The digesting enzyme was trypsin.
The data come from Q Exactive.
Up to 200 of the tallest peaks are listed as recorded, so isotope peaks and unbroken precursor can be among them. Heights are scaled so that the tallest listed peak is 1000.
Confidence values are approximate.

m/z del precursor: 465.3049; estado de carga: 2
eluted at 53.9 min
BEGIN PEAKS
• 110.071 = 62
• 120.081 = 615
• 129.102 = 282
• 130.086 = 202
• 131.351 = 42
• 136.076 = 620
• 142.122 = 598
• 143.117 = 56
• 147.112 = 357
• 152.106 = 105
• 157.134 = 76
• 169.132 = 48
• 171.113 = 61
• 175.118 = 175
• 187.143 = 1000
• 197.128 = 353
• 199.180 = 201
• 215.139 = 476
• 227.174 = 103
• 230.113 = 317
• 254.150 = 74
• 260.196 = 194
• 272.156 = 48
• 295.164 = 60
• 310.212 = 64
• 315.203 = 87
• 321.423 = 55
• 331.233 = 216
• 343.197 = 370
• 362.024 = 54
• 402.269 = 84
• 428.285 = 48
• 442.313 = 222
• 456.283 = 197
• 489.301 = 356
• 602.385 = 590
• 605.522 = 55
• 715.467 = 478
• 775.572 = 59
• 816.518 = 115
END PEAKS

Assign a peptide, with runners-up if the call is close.
ITILSAALK (confidence 99%)

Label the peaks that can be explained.
- 147.112: y1
- 260.196: y2
- 331.233: y3
- 402.269: y4
- 489.301: y5
- 602.385: y6
- 715.467: y7
- 816.518: y8
- 215.139: b2
- 129.102: y1-H2O
- 130.086: y1-NH3
- 197.128: b2-H2O
- 310.212: b3-H2O
- 187.143: a2
- 199.180: int IL-CO
- 227.174: int IL
- 230.113: int SAA
- 343.197: int LSAA

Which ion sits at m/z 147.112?
At m/z 147.112 the ion is y1, which denotes the last residue (K), charge 1+.